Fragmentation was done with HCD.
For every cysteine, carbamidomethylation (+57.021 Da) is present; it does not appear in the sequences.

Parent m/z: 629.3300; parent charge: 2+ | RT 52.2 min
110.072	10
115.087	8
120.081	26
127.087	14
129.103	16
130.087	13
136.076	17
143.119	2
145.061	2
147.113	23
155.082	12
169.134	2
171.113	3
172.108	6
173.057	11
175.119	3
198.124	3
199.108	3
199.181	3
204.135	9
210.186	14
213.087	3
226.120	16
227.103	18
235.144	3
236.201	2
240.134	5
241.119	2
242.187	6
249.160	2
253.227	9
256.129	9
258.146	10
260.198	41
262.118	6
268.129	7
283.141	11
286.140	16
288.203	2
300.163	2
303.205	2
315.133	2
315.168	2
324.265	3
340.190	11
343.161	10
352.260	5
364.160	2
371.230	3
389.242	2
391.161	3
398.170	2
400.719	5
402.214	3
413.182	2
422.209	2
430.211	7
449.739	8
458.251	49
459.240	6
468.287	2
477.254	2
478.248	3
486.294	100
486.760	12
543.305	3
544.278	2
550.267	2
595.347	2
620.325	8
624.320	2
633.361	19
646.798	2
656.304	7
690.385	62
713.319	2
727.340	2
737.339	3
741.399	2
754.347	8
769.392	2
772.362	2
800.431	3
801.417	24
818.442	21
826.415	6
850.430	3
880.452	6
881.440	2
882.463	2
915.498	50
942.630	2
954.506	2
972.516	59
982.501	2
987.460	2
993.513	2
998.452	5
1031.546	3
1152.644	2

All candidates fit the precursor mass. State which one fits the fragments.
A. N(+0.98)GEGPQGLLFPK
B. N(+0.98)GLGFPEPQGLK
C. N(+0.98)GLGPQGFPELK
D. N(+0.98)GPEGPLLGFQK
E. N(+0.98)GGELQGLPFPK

Chosen: C (N(+0.98)GLGPQGFPELK). How many b and y ions match? 4 for A, 11 for B, 17 for C, 3 for D and 3 for E.

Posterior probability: 0.99
Annotation: 486.29 y4, 690.39 y6, 972.52 y9, 915.50 y8, 458.25 y8^2, 260.20 y2, 120.08 immonium F, 801.42 y7-NH3, 147.11 y1, 818.44 y7, 633.36 y5, 227.10 internal-PE, 226.12 internal-PQ, 286.14 b3, 129.10 y1-H2O, 127.09 internal-GP-CO, 130.09 y1-NH3, 155.08 internal-GP, 486.76 y9^2, 340.19 internal-PEL, 283.14 internal-GPQ, 173.06 b2, 258.15 a3, 343.16 b4, 449.74 y8-NH3^2, 620.33 parent-H2O^2, 754.35 b8-H2O, 430.21 internal-PQGF, 656.30 internal-PQGFPE, 268.13 b3-H2O, 242.19 y2-H2O, 998.45 b10, 400.72 y7-H2O^2, 199.11 internal-PE-CO, 371.23 y3-H2O, 800.43 y7-H2O, 478.25 y9-NH3^2, 171.11 internal-GL, 198.12 internal-PQ-CO, 543.31 y10^2, 315.17 a4, 389.24 y3, 954.51 y9-H2O, 772.36 b8, 468.29 y4-H2O, 143.12 internal-GL-CO, 422.21 b5-H2O, 145.06 a2, 550.27 b6-H2O